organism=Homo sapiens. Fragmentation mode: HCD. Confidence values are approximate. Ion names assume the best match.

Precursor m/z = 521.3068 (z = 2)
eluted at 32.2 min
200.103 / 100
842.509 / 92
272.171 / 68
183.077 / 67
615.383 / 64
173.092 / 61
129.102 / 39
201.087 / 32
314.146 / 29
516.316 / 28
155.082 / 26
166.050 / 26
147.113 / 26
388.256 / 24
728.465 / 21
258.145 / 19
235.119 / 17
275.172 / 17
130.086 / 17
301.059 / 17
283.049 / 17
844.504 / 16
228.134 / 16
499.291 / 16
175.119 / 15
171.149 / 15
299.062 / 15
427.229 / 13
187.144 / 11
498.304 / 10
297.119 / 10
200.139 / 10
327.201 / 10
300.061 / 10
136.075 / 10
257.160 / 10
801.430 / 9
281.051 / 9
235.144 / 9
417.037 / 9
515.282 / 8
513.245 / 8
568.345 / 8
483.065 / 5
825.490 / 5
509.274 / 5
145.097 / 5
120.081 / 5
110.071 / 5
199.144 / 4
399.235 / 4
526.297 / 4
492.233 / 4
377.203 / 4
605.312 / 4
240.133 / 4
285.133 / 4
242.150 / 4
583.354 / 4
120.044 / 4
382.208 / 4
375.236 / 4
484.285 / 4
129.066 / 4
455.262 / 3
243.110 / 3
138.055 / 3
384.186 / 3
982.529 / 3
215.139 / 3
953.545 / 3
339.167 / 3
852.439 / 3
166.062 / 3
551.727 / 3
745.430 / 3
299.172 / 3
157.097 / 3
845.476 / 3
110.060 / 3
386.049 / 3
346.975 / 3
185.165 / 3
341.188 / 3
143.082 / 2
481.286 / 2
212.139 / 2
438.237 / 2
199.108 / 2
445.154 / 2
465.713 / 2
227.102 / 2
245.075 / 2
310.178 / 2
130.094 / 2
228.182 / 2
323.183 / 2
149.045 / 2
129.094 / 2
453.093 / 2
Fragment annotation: [(147.113, "y1"), (275.172, "y2"), (388.256, "y3"), (516.316, "y4"), (615.383, "y5"), (728.465, "y6"), (842.509, "y7"), (200.103, "b2"), (314.146, "b3"), (427.229, "b4"), (526.297, "b5"), (129.102, "y1-18"), (130.086, "y1-17"), (257.160, "y2-18"), (258.145, "y2-17"), (498.304, "y4-18"), (499.291, "y4-17"), (825.490, "y7-17"), (953.545, "y8-17"), (183.077, "b2-17"), (297.119, "b3-17"), (509.274, "b5-17"), (399.235, "a4"), (200.139, "internal NL-28"), (228.134, "internal NL"), (242.150, "internal QI"), (243.110, "internal QN"), (327.201, "internal NLV"), (455.262, "internal QNLV")]
Sequence: AQNLVQIQK
ID confidence: very high
Runners-up: none in contention
Elemental formula: C45H80N14O14 | Precursor error: +1.2 ppm | Matched intensity: 54% | Bond coverage: 7 of 8 | From protein: Ribitol-5-phosphate xylosyltransferase 1 (RXYLT1, Q9Y2B1) | Position in protein: 184-192 | Measured neutral mass: 1040.599 Da